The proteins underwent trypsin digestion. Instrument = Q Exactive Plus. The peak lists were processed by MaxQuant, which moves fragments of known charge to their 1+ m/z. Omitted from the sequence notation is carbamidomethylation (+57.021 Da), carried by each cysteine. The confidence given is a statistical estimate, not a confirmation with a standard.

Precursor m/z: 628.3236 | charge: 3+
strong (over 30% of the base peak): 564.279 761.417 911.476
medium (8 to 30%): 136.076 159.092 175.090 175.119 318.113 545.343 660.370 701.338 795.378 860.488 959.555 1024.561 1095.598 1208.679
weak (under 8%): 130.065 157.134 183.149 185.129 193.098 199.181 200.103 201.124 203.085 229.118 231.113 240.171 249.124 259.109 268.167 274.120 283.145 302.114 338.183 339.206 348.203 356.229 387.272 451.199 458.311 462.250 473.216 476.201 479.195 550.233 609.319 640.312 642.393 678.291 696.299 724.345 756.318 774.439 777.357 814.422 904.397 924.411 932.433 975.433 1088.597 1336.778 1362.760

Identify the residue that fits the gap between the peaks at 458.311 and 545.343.
Measured gap 87.032 versus residue mass 87.032: a match to serine (S).

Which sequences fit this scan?
  EFGYAQVEVVTDSALVR (confident)

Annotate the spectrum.
Y immonium at 136.08, y1+ at 175.12, a2+ at 249.12, b2-H2O+ at 259.11, y3+ at 387.27, y4+ at 458.31, b4-H2O+ at 479.20, y5+ at 545.34, b5-H2O+ at 550.23, y6+ at 660.37, b6-H2O+ at 678.29, b6+ at 696.30, y7+ at 761.42, b7-H2O+ at 777.36, y8+ at 860.49, b8+ at 924.41, y9+ at 959.56, y10+ at 1088.60

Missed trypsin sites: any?
None present.